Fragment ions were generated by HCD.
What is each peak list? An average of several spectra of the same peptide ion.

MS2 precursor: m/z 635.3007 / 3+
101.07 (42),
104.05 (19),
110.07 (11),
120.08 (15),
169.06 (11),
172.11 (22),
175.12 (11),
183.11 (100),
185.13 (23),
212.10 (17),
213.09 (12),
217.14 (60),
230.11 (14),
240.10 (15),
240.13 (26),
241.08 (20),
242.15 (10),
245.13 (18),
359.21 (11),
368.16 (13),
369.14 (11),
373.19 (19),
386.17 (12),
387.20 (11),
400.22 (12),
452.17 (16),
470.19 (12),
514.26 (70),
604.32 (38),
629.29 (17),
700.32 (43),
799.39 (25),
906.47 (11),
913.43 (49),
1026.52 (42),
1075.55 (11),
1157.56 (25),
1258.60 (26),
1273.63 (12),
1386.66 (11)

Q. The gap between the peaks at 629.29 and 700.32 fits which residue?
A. The peaks are 71.03 apart, matching alanine (A) with residue mass 71.04.

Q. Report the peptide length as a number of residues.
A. Residue count: 17.

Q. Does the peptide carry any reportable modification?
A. Yes. What should be reported: oxidation on M7 and a heavy SILAC label on R17.

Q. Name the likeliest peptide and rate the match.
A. MIQEQTM(+15.99)LNVADNSGAR(+10.01) (very likely, 90%); M(+15.99)IQEQTMLNVADNSGAR(+10.01) (long shot, 10%)

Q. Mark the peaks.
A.
101.07: Q immonium
104.05: M immonium
185.13: y1
212.10: int(QT-H2O)
217.14: a2
230.11: int(QT)
242.15: int(IQ)
245.13: b2
368.16: int(QEQ-H2O)
373.19: b3
386.17: int(QEQ)
400.22: y4
514.26: y5
629.29: y6
700.32: y7
799.39: y8
913.43: y9
1026.52: y10